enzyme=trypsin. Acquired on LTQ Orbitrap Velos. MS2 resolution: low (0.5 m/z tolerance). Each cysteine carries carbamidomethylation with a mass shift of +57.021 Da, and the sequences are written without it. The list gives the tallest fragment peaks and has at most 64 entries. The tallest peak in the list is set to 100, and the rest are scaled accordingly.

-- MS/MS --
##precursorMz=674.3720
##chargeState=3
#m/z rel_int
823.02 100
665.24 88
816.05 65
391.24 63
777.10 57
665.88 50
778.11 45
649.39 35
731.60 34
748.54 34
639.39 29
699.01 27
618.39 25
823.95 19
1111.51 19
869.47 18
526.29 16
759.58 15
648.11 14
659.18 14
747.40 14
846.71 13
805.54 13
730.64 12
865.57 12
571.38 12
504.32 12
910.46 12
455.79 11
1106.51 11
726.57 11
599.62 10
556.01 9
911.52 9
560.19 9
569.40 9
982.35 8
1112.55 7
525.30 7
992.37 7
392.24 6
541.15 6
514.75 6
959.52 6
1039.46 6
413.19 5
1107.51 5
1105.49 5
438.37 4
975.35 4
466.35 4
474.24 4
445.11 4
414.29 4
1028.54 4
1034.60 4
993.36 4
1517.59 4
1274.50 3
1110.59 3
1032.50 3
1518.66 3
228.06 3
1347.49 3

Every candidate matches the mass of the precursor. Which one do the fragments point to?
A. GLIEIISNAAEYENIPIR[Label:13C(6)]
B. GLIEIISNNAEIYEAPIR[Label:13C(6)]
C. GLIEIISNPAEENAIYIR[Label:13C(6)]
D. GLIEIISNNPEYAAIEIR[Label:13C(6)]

Option A: GLIEIISNAAEYENIPIR[Label:13C(6)]. Matched fragment ions of the b and y series: 21 for A, 9 for B, 8 for C and 8 for D.

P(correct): 99%
Fragment ions: 391.24 [y3], 504.32 [y4], 618.39 [y5], 747.40 [y6], 910.46 [y7], 455.79 [y7^2], 1039.46 [y8], 1110.59 [y9], 556.01 [y9^2], 648.11 [y11^2], 748.54 [y13^2], 869.47 [y15^2], 413.19 [b4], 526.29 [b5], 639.39 [b6], 1111.51 [b11], 1274.50 [b12], 1517.59 [b14], 759.58 [b14^2], 816.05 [b15^2], 982.35 [y17^2 or b10], 392.24 [y3 13C], 1112.55 [b11 13C], 1518.66 [b14 13C]